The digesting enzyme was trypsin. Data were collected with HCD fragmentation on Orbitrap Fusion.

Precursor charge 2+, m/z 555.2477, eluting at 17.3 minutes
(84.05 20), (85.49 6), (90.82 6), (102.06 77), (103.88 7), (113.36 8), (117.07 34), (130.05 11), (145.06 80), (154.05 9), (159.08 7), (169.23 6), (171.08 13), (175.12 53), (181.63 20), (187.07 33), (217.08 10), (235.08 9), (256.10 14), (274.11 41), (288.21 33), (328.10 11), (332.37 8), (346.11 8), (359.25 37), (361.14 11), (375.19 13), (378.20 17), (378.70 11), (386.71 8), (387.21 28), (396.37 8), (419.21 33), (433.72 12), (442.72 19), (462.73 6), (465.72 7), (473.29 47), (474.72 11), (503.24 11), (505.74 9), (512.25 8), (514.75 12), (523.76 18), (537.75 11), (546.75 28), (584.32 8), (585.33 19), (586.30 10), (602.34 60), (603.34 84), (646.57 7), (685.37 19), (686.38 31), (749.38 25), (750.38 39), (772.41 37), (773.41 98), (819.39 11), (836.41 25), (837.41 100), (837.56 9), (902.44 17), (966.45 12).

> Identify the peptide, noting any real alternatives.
{"SGESM(+15.99)ENALR": "almost certain"}

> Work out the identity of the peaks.
175.12 (y1+), 288.21 (y2+), 359.25 (y3+), 473.29 (y4+), 602.34 (y5+), 749.38 (y6+), 375.19 (y6++), 836.41 (y7+), 145.06 (b2+), 274.11 (b3+), 361.14 (b4+), 584.32 (y5-H2O+), 772.41 (y7-CH4SO+), 819.39 (y7-NH3+), 256.10 (b3-H2O+), 117.07 (a2+), 84.05 (imm(E-H2O)), 102.06 (imm(E))

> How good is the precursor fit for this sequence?
Since the calculated m/z is 555.2482, the error works out to -0.9 ppm.

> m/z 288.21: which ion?
The peak at m/z 288.21 belongs to y2+, i.e. the last 2 residues (LR), charge 1+.

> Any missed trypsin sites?
Missed sites: 0.

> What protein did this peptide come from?
Uridine/cytidine kinase UKL1, chloroplastic (UKL1, Q9FKS0), residues 352 to 361; it is shared, with other genes numbering 12.